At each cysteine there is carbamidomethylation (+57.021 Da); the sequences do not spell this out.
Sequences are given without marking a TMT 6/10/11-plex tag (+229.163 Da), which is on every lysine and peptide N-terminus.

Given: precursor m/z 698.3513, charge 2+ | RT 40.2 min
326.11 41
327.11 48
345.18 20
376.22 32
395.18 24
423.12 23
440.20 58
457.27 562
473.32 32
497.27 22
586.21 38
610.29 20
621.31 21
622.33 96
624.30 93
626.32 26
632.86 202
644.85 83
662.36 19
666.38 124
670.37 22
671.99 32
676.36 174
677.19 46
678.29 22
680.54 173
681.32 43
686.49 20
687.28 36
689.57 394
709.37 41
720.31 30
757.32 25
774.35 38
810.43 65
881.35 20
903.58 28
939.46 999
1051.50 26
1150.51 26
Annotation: y4 at 457.27, y5 +E at 586.21, y6 +T at 687.28, y7 +S at 774.35, b3 +QTY at 622.33, b4 +S at 709.37, b5 +T at 810.43, b6 +E at 939.46, b8 +PN at 1150.51, y4-NH3 at 440.20, y6-NH3 at 670.37, y7-NH3 at 757.32, parent-H2O^2+ at 689.57
Plausible peptides:
1. QTYSTEPNNL [very high]
Elemental formula: C57[13C]4H95N14[15N]O22
Mass error: -0.0 ppm
Cleavages seen: 5 of 9
From protein: Large ribosomal subunit protein eL28 (RPL28, P46779)
Protein positions: 23-32
Taxon: Homo sapiens
Peptide ends: one end was not made by the enzyme

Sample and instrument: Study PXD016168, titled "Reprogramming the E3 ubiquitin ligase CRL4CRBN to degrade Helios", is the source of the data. The biological material was derived from Homo sapiens. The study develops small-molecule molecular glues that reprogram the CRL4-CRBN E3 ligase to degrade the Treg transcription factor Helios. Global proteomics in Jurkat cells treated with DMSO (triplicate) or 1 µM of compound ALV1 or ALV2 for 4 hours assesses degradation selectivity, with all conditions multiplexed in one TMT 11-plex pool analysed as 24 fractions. Recorded for this sample: run type: fraction series; strain: Jurkat; material: cells; health: T-cell acute lymphoblastic leukemia cell line; time: 4 hours; tmt channels: vehicle (DMSO) x3, ALV1 1 µM, ALV2 1 µM; fraction: 6. The digestion used trypsin. Data were collected with CID fragmentation on Orbitrap Fusion Lumos. MS2 resolution: low (0.5 m/z tolerance).